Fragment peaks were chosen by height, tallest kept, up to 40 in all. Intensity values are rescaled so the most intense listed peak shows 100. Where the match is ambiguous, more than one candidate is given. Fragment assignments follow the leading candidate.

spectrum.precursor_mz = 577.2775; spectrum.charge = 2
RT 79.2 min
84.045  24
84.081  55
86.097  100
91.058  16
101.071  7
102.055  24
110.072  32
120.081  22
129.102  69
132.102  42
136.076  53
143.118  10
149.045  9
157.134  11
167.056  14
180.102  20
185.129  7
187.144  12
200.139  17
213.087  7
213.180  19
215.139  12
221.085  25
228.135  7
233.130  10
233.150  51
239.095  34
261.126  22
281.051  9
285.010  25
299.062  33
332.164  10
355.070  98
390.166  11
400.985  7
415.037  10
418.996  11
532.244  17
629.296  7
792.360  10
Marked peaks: y1 +I 132.102 | y2 +T 233.150 | b2 +LM(+15.99) 261.126 | b3 +A 332.164 | b5 +AE 532.244 | b6 +P 629.296 | b7 +Y 792.360 | y2-H2O 215.139 | a2 233.130 | internal-EPY 390.166 | Imm-E-H2O 84.045 | Imm-L/I 86.097 | Imm-E 102.055 | Imm-Y 136.076
Leading candidate: LM(+15.99)AAEPYETI (confident, 99%)
PTMs: oxidation on M2; Molecular formula: C51H80N10O18S; Error: +2.7 ppm; Explained intensity: 40%; Bond coverage: 7 of 9; From protein: Splicing factor 3A subunit 2 (SF3A2, Q15428); Protein positions: 170-179; Species: Homo sapiens; Stretches of unproven order: L1-M2, A4-E5

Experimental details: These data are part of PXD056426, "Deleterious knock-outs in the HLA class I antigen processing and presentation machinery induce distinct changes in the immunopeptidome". The sample was prepared from Homo sapiens. Sample conditions: strain: HAP1; material: cultured cells; extract: HLA class I immunopeptides (W6/32 immunoprecipitation). A protease was not used on the sample before the peptides were measured. The peptide ions were fragmented by HCD; the mass spectrometer was Q Exactive HF.